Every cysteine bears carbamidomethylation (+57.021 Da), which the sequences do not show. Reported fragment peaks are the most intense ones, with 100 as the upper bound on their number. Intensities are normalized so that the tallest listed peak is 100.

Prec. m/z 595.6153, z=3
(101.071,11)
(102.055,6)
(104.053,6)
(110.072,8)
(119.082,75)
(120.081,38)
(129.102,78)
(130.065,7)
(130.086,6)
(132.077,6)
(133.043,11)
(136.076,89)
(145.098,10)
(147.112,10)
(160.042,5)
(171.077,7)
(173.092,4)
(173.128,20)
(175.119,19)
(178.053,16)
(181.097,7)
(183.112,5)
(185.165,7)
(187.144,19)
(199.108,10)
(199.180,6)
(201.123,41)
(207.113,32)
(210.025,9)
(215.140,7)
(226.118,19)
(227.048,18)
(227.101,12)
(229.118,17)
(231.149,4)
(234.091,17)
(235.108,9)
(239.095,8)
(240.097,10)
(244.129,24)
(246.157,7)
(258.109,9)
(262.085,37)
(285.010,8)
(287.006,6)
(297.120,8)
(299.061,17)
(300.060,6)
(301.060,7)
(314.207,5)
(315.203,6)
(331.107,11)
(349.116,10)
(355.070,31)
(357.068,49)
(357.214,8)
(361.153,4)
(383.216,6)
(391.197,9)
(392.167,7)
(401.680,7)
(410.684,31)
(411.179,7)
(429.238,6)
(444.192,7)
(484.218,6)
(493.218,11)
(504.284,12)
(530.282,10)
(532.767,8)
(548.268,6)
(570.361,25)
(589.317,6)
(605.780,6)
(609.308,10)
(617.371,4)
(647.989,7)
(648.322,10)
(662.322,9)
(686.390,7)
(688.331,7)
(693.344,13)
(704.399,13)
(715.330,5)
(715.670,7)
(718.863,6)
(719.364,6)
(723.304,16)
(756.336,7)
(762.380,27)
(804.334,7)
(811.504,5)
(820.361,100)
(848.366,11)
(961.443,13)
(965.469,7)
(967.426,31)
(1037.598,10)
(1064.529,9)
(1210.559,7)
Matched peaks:
ion	m/z
y1	175.119
y3	392.167
y4	493.218
y6	723.304
y7	820.361
y7(2+)	410.684
y8	967.426
y8(2+)	484.218
y9(2+)	548.268
y10	1210.559
y10(2+)	605.780
y11(2+)	662.322
y12(2+)	718.863
y13(2+)	762.380
b2	262.085
b3	349.116
b8	965.469
y7-H2O(2+)	401.680
b3-H2O	331.107
b4-H2O	444.192
b12-H2O(2+)	688.331
a2	234.091
int(SLL)	314.207
int(LDK)	357.214
int(CSL)	361.153
int(DKF)	391.197
int(LDKF)	504.284
immonium E	102.055
immonium F	120.081
immonium C(cam)	133.043
y12(2+)+i	719.364
Putative IDs:
- TCSLLDKFPETTGCR	99%
Modified residues: only the fixed ones; Elemental formula: C74H121N21O26S2; Precursor mass error: +0.4 ppm; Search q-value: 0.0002; Protein: Aspartate beta-hydroxylase (ASPH, A0ABI7WJA8); Taxon: Felis catus; Observed mass: 1783.824 Da; Stretches of unproven order: T1-C2, E10-T11, G13-C14
Likely interfering peptide: AYSDMREANYIGADKYFHAR (4+, m/z 595.28): b2 235.108, y2 246.157, y3 383.216, y4 530.282, y5 693.344, y9 1064.529

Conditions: The sample was taken from Felis catus. AA amyloid fibrils were extracted post-mortem from the kidney of a domestic short hair cat that died of renal failure in a shelter with high AA amyloidosis prevalence. The fibril extract was analysed by cryo-EM for structure and by LC-MS/MS to identify the fibril protein (serum amyloid A). There is a single proteomics run and no comparison groups. The sample: strain: domestic short hair; material: kidney; health: AA amyloidosis with renal failure; setting: animal shelter. Proteins were cut into peptides with trypsin. Run on Q Exactive, fragmented with HCD.